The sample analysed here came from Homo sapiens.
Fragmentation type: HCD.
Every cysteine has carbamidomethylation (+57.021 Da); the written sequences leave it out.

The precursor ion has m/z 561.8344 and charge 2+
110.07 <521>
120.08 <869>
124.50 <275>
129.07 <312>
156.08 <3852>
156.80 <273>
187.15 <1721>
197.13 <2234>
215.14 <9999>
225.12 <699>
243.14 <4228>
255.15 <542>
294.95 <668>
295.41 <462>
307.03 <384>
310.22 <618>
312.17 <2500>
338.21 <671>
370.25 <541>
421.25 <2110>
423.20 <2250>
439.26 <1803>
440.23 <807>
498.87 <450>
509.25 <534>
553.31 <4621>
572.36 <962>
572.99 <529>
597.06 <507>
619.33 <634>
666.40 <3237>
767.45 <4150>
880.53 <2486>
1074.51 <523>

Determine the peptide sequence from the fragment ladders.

The precursor ion at m/z 561.8344 carries charge 2+, so its neutral mass is 1121.654 Da.

y series read C-terminus first; origin at water plus a proton (19.018):
y1 156.08: +137.06 = H
y2 255.15: +99.07 = V
y3 312.17: +57.02 = G
y4 440.23: +128.06 = Q
y5 553.31: +113.08 = L/I
y6 666.40: +113.09 = L/I
y7 767.45: +101.05 = T
y8 880.53: +113.08 = L/I
Step from the final y ion to the whole peptide (MH+): 242.13 = a gap consistent with E + L/I, or K + N

The steps fix [gap 242.13]LTLLQGVH, where a mass stands for residues that they leave open. Leu and Ile weigh the same, so both are written L.

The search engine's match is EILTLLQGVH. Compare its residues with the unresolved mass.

242.13 = EI (calculated 242.127)
The peptide's calculated mass is 1121.644 Da.

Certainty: 99%
Assignments: 110.07 -> imm. H, 156.08 -> y(1)+, 215.14 -> a(2)+, 225.12 -> b(2)-H2O+, 243.14 -> b(2)+, 255.15 -> y(2)+, 312.17 -> y(3)+, 338.21 -> b(3)-H2O+, 423.20 -> y(4)-NH3+, 439.26 -> b(4)-H2O+, 440.23 -> y(4)+, 553.31 -> y(5)+, 666.40 -> y(6)+, 767.45 -> y(7)+, 880.53 -> y(8)+